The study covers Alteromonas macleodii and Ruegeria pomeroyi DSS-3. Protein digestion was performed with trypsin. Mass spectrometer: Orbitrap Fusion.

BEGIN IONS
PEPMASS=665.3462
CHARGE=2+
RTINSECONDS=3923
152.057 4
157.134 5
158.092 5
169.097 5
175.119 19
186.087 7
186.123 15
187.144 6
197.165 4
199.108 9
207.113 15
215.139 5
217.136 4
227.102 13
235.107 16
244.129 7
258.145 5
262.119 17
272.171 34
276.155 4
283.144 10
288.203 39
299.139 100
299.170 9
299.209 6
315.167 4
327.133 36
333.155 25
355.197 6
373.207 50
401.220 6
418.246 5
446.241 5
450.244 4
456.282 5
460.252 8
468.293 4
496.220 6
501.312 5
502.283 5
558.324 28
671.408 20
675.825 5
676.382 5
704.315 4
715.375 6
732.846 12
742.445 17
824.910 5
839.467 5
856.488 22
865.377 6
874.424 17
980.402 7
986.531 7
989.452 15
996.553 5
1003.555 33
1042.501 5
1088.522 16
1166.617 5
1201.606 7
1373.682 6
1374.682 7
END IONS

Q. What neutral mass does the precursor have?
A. 1328.678 Da, i.e. (m/z − 1.00728) × 2.

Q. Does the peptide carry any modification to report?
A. No modification to report.

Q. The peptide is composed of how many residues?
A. Peptide length = 11 residues.

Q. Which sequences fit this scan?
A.
  YYFNAIGKPEK 0.99

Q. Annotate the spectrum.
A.
158.092 NA-CO internal
186.087 NA internal
186.123 GK internal
199.108 PE-CO internal
227.102 PE internal
258.145 y2-H2O
262.119 FN internal
276.155 y2
299.139 a2
299.170 NAI internal
299.209 IGK internal
327.133 b2
333.155 FNA internal
355.197 y3-H2O
373.207 y3
446.241 FNAI internal
496.220 YFNA internal
502.283 y9++
558.324 y5
671.408 y6
742.445 y7
839.467 y8-NH3
856.488 y8
986.531 y9-NH3
1003.555 y9
1166.617 y10

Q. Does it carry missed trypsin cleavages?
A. No missed cleavages.